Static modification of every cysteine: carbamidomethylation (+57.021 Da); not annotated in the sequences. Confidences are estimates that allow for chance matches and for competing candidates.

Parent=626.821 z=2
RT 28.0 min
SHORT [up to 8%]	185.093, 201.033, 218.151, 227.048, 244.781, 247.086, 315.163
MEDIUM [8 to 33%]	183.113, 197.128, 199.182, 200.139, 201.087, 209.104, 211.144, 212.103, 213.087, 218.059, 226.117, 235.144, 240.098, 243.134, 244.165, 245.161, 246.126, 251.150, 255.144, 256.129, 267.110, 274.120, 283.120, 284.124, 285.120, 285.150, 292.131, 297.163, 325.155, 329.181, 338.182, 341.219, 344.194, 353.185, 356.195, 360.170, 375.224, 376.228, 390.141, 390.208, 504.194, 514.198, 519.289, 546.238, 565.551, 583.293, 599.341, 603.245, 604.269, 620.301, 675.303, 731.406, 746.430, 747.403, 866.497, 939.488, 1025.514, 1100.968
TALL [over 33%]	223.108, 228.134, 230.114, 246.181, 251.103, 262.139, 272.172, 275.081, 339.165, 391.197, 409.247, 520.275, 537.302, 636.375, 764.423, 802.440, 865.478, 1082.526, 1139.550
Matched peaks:
mz,ion
200.139,a3
228.134,b3
246.181,y2
275.081,int(GGC)
329.181,int(TQV)
356.195,int(QVQ)
390.141,int(CTQ)
391.197,int(VQY)
409.247,y3
519.289,y4-H2O
520.275,y4-NH3
537.302,y4
636.375,y5
747.403,y6-NH3
764.423,y6
865.478,y7
1025.514,y8
1082.526,y9
1139.550,y10
Plausible peptides:
- IGGCTQVQYVK | 0.99
PTMs: only the fixed ones
Chemical formula: C54H89N15O17S
Share of listed intensity explained: 46%
Bonds covered: 9 of 10
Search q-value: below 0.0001
Protein match: Archaic translocase outer mitochondrial membrane 40 (LMXM_34_4860, E9B714)
Observed mass: 1251.627 Da
Residues the ladder does not order: V10-K11

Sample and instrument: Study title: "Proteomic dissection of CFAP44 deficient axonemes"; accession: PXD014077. The sample material stems from Leishmania mexicana MHOM/GT/2001/U1103. The proteins underwent trypsin digestion. How were the spectra acquired? On Q Exactive, using HCD.